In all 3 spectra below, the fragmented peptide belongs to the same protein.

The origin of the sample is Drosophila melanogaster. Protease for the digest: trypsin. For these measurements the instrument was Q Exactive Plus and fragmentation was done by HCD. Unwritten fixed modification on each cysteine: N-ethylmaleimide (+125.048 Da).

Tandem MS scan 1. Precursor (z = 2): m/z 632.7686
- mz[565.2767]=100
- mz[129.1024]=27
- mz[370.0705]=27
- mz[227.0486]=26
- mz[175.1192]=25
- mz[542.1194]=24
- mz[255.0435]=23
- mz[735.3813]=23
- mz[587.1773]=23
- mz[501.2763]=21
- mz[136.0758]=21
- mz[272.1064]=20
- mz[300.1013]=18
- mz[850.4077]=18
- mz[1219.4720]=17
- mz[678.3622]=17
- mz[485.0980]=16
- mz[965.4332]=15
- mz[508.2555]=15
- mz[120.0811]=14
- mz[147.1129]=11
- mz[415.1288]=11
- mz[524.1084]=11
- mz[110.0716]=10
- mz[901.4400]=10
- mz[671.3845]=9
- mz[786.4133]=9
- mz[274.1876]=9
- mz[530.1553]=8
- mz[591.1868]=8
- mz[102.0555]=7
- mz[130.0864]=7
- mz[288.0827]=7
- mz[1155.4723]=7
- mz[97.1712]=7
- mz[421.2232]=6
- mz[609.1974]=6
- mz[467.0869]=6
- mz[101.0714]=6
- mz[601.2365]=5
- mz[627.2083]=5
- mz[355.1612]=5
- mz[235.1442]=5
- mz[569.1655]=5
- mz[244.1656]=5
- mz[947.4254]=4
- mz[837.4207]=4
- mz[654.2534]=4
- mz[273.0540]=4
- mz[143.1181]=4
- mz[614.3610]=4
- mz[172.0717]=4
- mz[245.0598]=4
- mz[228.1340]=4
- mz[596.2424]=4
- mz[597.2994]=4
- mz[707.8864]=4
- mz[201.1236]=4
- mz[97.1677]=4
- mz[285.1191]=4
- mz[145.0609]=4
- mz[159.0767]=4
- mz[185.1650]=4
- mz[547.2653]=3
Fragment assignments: y5 (565.2767); y1 (175.1192); y7 (735.3813); b5 (587.1773); y5-CH4SO (501.2763); a2 (272.1064); b2 (300.1013); y8 (850.4077); y6 (678.3622); y9 (965.4332); y4 (508.2555); b3 (415.1288); y9-CH4SO (901.4400); y7-CH4SO (671.3845); y8-CH4SO (786.4133); y2 (274.1876); b4 (530.1553); int(DDG) (288.0827); y3 (421.2232); b5-H2O (569.1655); y9-H2O (947.4254); y6-CH4SO (614.3610); int(GLG) (228.1340); int(GS) (145.0609); y5-H2O (547.2653)
Candidates:
1. CADDGLGSM(ox)VR (0.99)

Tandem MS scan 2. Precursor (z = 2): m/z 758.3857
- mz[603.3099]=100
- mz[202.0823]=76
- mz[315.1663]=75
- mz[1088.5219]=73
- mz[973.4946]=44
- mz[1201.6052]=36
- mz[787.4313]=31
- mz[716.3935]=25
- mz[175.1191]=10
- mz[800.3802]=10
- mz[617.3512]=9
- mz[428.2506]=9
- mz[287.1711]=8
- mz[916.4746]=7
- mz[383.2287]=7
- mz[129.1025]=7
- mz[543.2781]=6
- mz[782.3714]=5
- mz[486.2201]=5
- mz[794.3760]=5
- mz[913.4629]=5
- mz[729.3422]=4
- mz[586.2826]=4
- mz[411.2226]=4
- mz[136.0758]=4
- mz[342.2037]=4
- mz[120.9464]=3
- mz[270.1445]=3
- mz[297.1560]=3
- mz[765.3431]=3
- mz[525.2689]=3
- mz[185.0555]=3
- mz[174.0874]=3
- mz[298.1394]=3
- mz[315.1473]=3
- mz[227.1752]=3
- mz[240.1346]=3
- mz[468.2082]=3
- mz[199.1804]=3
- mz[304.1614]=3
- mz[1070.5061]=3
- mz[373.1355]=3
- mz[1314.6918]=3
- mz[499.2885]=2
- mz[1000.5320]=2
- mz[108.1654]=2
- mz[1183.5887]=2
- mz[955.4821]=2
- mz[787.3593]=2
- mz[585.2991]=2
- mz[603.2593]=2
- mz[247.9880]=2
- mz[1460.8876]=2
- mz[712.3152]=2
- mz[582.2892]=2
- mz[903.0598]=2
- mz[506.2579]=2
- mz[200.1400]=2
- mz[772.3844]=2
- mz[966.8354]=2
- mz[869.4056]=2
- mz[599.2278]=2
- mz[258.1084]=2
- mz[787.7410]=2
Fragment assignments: y5 (603.3099); b2 (202.0823); b3 (315.1663); y10 (1088.5219); y9 (973.4946); y11 (1201.6052); y7 (787.4313); y6 (716.3935); y1 (175.1191); b8 (800.3802); b4 (428.2506); a3 (287.1711); y8 (916.4746); int(AIPT) (383.2287); b5 (543.2781); b8-H2O (782.3714); b9 (913.4629); b7 (729.3422); y5-NH3 (586.2826); b4-NH3 (411.2226); int(LLD) (342.2037); b3-H2O (297.1560); b5-H2O (525.2689); b2-NH3 (185.0555); a2 (174.0874); b3-NH3 (298.1394); int(LL) (227.1752); int(LL-CO) (199.1804); y2 (304.1614); y10-H2O (1070.5061); int(DGEA) (373.1355); y12 (1314.6918); y11-H2O (1183.5887); y9-H2O (955.4821); y5-H2O (585.2991); b7-NH3 (712.3152); b6-H2O (582.2892); y4 (506.2579); a8 (772.3844); int(GEA) (258.1084)
Candidates:
1. SNLLDGEAIPTTER (0.99)

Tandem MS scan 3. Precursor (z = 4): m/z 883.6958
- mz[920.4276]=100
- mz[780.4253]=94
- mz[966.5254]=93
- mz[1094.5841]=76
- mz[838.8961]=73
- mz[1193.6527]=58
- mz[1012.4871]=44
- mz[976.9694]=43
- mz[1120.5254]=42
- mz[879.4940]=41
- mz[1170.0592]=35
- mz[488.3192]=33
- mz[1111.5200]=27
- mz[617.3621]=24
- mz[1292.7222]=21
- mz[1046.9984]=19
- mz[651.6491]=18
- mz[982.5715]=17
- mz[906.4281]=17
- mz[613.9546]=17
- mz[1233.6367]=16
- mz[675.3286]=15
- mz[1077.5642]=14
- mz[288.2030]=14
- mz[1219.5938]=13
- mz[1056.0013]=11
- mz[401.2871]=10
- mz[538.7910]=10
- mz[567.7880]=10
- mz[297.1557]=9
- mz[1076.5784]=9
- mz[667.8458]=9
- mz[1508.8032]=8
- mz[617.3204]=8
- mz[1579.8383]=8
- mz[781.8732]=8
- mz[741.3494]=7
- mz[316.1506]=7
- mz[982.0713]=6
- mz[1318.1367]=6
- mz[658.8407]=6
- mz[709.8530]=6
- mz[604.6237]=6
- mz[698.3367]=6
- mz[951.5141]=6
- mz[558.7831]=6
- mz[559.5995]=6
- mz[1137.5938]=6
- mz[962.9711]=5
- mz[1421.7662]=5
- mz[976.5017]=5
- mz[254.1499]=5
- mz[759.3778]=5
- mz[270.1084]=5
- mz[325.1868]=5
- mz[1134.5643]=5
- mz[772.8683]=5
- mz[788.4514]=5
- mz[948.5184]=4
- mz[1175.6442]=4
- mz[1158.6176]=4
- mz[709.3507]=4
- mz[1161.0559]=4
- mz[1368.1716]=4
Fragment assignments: b16 2+ (920.4276); y6 (780.4253); y8 (966.5254); y9 (1094.5841); b15 2+ (838.8961); y10 (1193.6527); b18 2+ (1012.4871); b17 2+ (976.9694); b20 2+ (1120.5254); y7 (879.4940); b21 2+ (1170.0592); y4 (488.3192); b20-H2O 2+ (1111.5200); y5 (617.3621); y11 (1292.7222); b19-H2O 2+ (1046.9984); b17 3+ (651.6491); b16 3+ (613.9546); b12 (1233.6367); b18 3+ (675.3286); y9-NH3 (1077.5642); y2 (288.2030); b22 2+ (1219.5938); b19 2+ (1056.0013); y3 (401.2871); y9-H2O 2+ (538.7910); b11 2+ (567.7880); y9-H2O (1076.5784); b13 2+ (667.8458); y13 (1508.8032); b12 2+ (617.3204); y14 (1579.8383); b14 2+ (781.8732); int(SEV) (316.1506); b24-H2O 2+ (1318.1367); b13-H2O 2+ (658.8407); b11-H2O 2+ (558.7831); b15 3+ (559.5995); y12 (1421.7662); b9 (976.5017); b11 (1134.5643); b14-H2O 2+ (772.8683); y8-H2O (948.5184); y10-H2O (1175.6442); b21-H2O 2+ (1161.0559); b25-NH3 2+ (1368.1716)
Candidates:
1. APYLHSVHASAVTCNYLASEVVQSVYESILR (0.99)

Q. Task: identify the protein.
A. Lethal(2) giant larvae protein (l(2)gl, P08111).

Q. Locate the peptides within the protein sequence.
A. APYLHSVHASAVTCNYLASEVVQSVYESILR (368-398), SNLLDGEAIPTTER (573-586), CADDGLGSMVR (699-709).

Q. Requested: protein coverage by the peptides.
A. The peptides include 56 of the 1161 residues of the protein (5%).